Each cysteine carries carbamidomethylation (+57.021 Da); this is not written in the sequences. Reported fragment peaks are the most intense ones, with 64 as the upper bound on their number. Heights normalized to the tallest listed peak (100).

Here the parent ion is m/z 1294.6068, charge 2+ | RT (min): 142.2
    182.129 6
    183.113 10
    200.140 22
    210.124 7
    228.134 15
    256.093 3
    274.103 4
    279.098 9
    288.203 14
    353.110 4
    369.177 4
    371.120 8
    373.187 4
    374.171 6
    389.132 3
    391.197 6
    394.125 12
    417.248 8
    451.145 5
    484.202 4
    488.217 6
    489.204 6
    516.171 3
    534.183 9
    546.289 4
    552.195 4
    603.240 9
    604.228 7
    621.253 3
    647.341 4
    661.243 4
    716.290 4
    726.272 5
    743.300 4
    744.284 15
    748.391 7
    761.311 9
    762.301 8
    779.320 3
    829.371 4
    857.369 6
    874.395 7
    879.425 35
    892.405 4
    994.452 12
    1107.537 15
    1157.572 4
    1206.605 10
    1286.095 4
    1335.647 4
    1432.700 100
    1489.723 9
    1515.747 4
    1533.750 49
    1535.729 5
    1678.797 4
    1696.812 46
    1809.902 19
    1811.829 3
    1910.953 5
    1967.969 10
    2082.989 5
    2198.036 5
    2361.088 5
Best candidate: QVYDDGTLYTPEVLDMTTEELR 99%
Formula: C112H174N26O42S | Precursor error: -0.4 ppm | Bond coverage: 19 of 21 | Protein match: Large ribosomal subunit protein uL10 (rplp-0, Q93572) | Position in protein: 191-212 | Order taken from the database: Q1-V2, L21-R22
Ion assignments: 200.140 (a2) | 210.124 (b2-H2O) | 228.134 (b2) | 256.093 (int. DGT-H2O) | 274.103 (int. DGT) | 279.098 (int. YD) | 288.203 (y2) | 373.187 (b3-H2O) | 374.171 (b3-NH3) | 389.132 (int. DDGT) | 391.197 (b3) | 394.125 (int. YDD) | 417.248 (y3) | 451.145 (int. YDDG) | 488.217 (b4-H2O) | 489.204 (b4-NH3) | 546.289 (y4) | 603.240 (b5-H2O) | 604.228 (b5-NH3) | 621.253 (b5) | 647.341 (y5) | 661.243 (b6-NH3) | 748.391 (y6) | 761.311 (b7-H2O) | 762.301 (b7-NH3) | 779.320 (b7) | 874.395 (b8-H2O) | 879.425 (y7) | 892.405 (b8) | 994.452 (y8) | 1107.537 (y9) | 1206.605 (y10) | 1286.095 (precursor-NH3^2) | 1335.647 (y11) | 1432.700 (y12) | 1515.747 (y13-H2O) | 1533.750 (y13) | 1678.797 (y14-H2O) | 1696.812 (y14) | 1809.902 (y15) | 1910.953 (y16) | 1967.969 (y17) | 2082.989 (y18) | 2198.036 (y19) | 2361.088 (y20)

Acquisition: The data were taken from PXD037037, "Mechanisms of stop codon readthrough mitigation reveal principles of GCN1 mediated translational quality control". The study's record names Caenorhabditis elegans and Homo sapiens. For digestion, trypsin was used. Fragmentation: HCD; instrument: Q Exactive HF.